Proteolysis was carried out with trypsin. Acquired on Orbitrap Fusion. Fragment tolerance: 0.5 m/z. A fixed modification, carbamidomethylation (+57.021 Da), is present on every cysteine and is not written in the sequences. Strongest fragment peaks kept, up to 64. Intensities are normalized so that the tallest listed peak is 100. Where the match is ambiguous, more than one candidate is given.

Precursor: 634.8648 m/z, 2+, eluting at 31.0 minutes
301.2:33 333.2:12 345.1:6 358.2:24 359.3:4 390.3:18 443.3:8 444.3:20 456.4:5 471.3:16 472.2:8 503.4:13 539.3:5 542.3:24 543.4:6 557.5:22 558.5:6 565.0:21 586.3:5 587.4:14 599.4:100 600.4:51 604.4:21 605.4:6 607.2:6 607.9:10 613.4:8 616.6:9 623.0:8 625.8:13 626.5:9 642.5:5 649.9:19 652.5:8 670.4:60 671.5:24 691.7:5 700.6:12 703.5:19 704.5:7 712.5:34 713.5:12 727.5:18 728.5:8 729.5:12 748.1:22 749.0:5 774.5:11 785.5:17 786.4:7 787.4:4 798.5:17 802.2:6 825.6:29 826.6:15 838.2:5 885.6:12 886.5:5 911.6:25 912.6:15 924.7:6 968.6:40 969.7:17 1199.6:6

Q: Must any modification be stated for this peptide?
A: Negative.

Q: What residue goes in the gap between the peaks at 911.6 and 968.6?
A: The spacing comes out at 57.0. That corresponds to glycine (G), residue mass 57.0.

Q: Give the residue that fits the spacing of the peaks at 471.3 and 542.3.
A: The gap equals 71.0 and corresponds to alanine (A), which has a residue mass of 71.0.

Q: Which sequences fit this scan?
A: ASDAVLLGALGGPK (0.99)

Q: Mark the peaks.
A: 301.2 y3 | 345.1 b4 | 358.2 y4 | 359.3 y4 13C | 444.3 b5 | 471.3 y5 | 539.3 b6-H2O | 542.3 y6 | 543.4 y6 13C | 599.4 y7 | 600.4 y7 13C | 625.8 precursor-H2O^2+ | 642.5 a7 | 652.5 b7-H2O | 670.4 b7 | 671.5 b7 13C | 712.5 y8 | 713.5 y8 13C | 727.5 b8 | 728.5 b8 13C | 798.5 b9 | 825.6 y9 | 826.6 y9 13C | 911.6 b10 | 912.6 b10 13C | 924.7 y10 | 968.6 b11 | 969.7 b11 13C

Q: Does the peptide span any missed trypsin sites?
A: Missed sites: 0.